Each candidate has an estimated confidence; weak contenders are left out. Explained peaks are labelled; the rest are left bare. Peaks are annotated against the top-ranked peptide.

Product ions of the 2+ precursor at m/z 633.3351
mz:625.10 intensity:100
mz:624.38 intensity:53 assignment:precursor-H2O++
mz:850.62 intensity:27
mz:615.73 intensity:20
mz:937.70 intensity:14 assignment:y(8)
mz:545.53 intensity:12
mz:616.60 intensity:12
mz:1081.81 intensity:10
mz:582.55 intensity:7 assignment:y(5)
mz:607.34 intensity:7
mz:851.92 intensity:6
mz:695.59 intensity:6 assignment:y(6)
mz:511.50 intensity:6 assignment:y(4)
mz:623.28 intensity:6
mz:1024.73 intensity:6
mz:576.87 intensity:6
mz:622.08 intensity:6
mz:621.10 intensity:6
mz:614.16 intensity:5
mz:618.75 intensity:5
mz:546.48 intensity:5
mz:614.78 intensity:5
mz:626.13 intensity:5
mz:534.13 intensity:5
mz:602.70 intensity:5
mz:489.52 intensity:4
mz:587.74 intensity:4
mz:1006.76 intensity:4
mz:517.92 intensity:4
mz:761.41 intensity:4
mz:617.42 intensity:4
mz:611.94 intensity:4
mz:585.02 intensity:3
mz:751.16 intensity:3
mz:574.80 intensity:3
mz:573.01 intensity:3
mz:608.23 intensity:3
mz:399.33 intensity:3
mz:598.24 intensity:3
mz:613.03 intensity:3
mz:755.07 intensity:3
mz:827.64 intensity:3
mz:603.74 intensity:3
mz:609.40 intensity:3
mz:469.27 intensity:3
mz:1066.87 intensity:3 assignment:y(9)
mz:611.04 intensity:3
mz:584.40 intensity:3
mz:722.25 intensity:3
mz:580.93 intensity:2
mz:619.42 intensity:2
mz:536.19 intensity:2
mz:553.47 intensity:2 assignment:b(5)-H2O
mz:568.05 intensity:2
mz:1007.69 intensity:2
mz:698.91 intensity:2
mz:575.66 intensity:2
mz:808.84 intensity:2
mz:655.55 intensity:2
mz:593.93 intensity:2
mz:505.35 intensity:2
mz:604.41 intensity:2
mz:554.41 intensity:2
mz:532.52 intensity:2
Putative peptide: QAEEIIAAQHR
Chance of being right: 0.95
Modified residues: none
Precursor error: +2.6 ppm
Neutral mass: 1264.656 Da
Stretches of unproven order: Q1-A2, E4-I5, A8-R11

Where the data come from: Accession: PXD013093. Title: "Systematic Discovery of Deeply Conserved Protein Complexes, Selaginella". Sample origin: Selaginella moellendorffii. Recorded for this sample: run type: fraction series; material: green tissue; extract: native protein extract, size exclusion chromatography; fraction: SEC fraction 12. Protein digestion was performed with trypsin. Run on Orbitrap Fusion Lumos. The fragment scans are low resolution (about ±0.5 m/z).